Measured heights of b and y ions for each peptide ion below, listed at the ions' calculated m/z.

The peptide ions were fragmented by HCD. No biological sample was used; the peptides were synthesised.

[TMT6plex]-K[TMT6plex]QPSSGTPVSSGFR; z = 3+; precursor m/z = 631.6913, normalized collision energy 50
175.119 <100> y1+
294.218 <36> b1++
322.187 <8> y2+
358.247 <39> b2++
379.209 <13> y3+
406.773 <4> b3++
450.289 <20> b4++
466.241 <14> y4+
493.805 <24> b5++
522.316 <41> b6++
553.273 <38> y5+
572.840 <29> b7++
587.428 <34> b1+
652.341 <17> y6+
715.487 <20> b2+
749.394 <36> y7+
850.442 <4> y8+
907.463 <8> y9+
986.604 <2> b5+
994.495 <6> y10+
1043.625 <8> b6+
1081.527 <6> y11+
1144.673 <2> b7+
1178.580 <15> y12+

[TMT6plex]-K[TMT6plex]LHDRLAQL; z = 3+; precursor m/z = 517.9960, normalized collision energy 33
132.102 <19> y1+
260.160 <8> y2+
294.218 <32> b1++
350.760 <22> b2++
419.289 <26> b3++
426.738 <4> y7++
476.803 <100> b4++
554.853 <6> b5++
587.428 <5> b1+
600.383 <56> y5+
646.914 <25> b7++
710.943 <24> b8++
715.410 <15> y6+
852.469 <20> y7+
965.553 <13> y8+

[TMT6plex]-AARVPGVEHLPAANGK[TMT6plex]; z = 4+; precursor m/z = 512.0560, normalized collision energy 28
274.174 <2> y3++
376.276 <10> y1+
382.891 <13> b9+++
393.737 <82> y6++
420.586 <14> b10+++
433.297 <20> y2+
441.252 <1> y11+++
450.279 <6> y7++
452.936 <11> b11+++
476.616 <38> b12+++
500.295 <18> b13+++
505.303 <16> b8++
538.309 <10> b14+++
547.340 <27> y3+
557.316 <3> b15+++
573.833 <92> b9++
618.377 <20> y4+
630.375 <100> b10++
689.414 <8> y5+
714.420 <2> b12++
749.938 <4> b13++
786.467 <11> y6+
1009.599 <1> b8+

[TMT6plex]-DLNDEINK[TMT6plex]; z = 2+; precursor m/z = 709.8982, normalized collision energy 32
345.197 <59> b1+
376.276 <38> y1+
458.281 <26> b2+
490.319 <45> y2+
572.324 <19> b3+
603.403 <32> y3+
687.351 <100> b4+
732.445 <75> y4+
816.394 <52> b5+
847.472 <18> y5+
929.478 <33> b6+
961.515 <29> y6+
1043.521 <23> b7+
1074.599 <33> y7+

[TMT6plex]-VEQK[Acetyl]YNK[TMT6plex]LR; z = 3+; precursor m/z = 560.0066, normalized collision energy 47
175.119 <100> y1+
288.203 <16> y2+
323.234 <3> y3++
329.239 <58> b1+
378.726 <8> b4++
380.256 <4> y4++
458.281 <67> b2+
461.787 <3> y5++
546.840 <5> y6++
586.340 <54> b3+
610.869 <7> y7++
645.461 <3> y3+
675.391 <13> y8++
695.908 <3> b7++
752.450 <7> b8++
756.445 <25> b4+
759.504 <6> y4+
919.509 <6> b5+
922.567 <9> y5+
1033.552 <8> b6+
1092.673 <5> y6+

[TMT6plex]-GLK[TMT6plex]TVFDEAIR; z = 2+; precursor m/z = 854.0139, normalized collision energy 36
175.119 <48> y1+
287.192 <6> b1+
288.203 <4> y2+
359.240 <29> y3+
400.276 <7> b2+
479.328 <8> b5++
488.283 <100> y4+
552.863 <3> b6++
603.310 <4> y5+
610.376 <33> b7++
654.380 <3> y9++
674.897 <26> b8++
710.416 <23> b9++
710.922 <32> y10++
750.378 <5> y6+
757.534 <9> b3+
766.958 <11> b10++
849.446 <4> y7+
858.581 <7> b4+
950.494 <6> y8+
957.650 <6> b5+
1104.718 <3> b6+
1219.745 <27> b7+
1307.752 <3> y9+
1348.788 <5> b8+
1419.825 <4> b9+
1420.836 <4> y10+

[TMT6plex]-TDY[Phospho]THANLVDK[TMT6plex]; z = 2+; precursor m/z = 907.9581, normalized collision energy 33
331.218 <11> b1+
376.276 <100> y1+
446.245 <36> b2+
491.303 <32> y2+
590.371 <19> y3+
689.274 <6> b3+
703.455 <9> y4+
720.324 <4> b10++
742.853 <3> y10++
790.322 <8> b4+
817.498 <18> y5+
888.535 <17> y6+
927.381 <12> b5+
998.418 <11> b6+
1025.594 <11> y7+
1112.461 <9> b7+
1126.642 <6> y8+
1225.545 <7> b8+
1324.614 <11> b9+
1369.672 <11> y9+
1439.641 <24> b10+

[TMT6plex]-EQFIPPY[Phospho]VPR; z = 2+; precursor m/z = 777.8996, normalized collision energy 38
175.119 <17> y1+
272.172 <30> y2+
359.213 <31> b1+
371.240 <5> y3+
404.691 <2> y6++
487.271 <41> b2+
614.270 <2> y4+
634.340 <76> b3+
711.323 <9> y5+
747.424 <73> b4+
808.375 <100> y6+
844.477 <2> b5+
921.459 <10> y7+
1068.528 <7> y8+
1283.627 <1> b8+

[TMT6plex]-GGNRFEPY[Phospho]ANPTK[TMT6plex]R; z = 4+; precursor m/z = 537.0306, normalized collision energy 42
175.119 <47> y1+
266.692 <5> y2++
287.192 <7> b1+
307.682 <46> b4++
344.213 <14> b2+
365.742 <40> y4++
381.216 <15> b5++
419.218 <12> y8+++
422.764 <3> y5++
445.738 <100> b6++
458.256 <17> b3+
494.264 <16> b7++
563.289 <3> y11+++
579.797 <8> y7++
615.779 <17> b8++
620.310 <9> y13+++
628.323 <68> y8++
651.297 <6> b9++
657.668 <9> b13+++
708.319 <20> b10++
730.477 <7> y4+
766.379 <5> y10++
890.468 <7> b6+

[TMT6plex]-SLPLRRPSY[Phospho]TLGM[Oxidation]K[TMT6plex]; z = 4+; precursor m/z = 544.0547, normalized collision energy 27
262.159 <20> y2++
290.670 <52> y3++
347.212 <16> y4++
376.276 <67> y1+
460.585 <19> b9+++
476.816 <8> b6++
494.267 <93> b10+++
523.311 <38> y2+
531.962 <88> b11+++
550.969 <83> b12+++
580.333 <100> y3+
599.981 <40> b13+++
690.374 <6> b9++
693.417 <11> y4+
740.897 <68> b10++
797.439 <42> b11++
825.950 <16> b12++

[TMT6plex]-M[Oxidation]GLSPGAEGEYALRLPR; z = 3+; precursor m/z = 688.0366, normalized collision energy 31
175.119 <25> y1+
271.182 <2> y4++
272.172 <21> y2+
327.724 <3> y5++
363.243 <3> y6++
377.206 <17> b1+
385.256 <17> y3+
434.227 <4> b2+
444.774 <79> y7++
537.806 <100> y9++
547.311 <18> b3+
602.328 <7> y10++
634.343 <47> b4+
637.846 <7> y11++
714.883 <50> y13++
758.399 <26> y14++
788.417 <15> b6+
839.427 <17> b14++
843.452 <81> y16++
859.455 <16> b7+
888.541 <8> y7+
895.969 <17> b15++
944.495 <15> b16++
988.497 <26> b8+
1045.519 <5> b9+
1074.605 <6> y9+
1174.561 <21> b10+

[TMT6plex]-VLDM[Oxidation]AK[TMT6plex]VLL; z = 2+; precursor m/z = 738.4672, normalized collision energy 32
245.186 <2> y2+
329.239 <55> b1+
442.323 <27> b2+
557.350 <85> b3+
566.844 <35> b6++
616.378 <67> b7++
672.920 <100> b8++
701.512 <12> y4+
704.385 <6> b4+
772.549 <11> y5+
775.422 <4> b5+
919.585 <20> y6+
1034.612 <9> y7+
1147.696 <17> y8+

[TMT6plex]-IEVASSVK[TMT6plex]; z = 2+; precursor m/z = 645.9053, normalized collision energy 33
343.254 <70> b1+
376.276 <83> y1+
472.297 <97> b2+
475.344 <13> y2+
562.376 <34> y3+
571.365 <48> b3+
642.402 <53> b4+
649.408 <50> y4+
720.445 <71> y5+
729.434 <41> b5+
816.466 <34> b6+
819.514 <54> y6+
915.535 <12> b7+
948.556 <100> y7+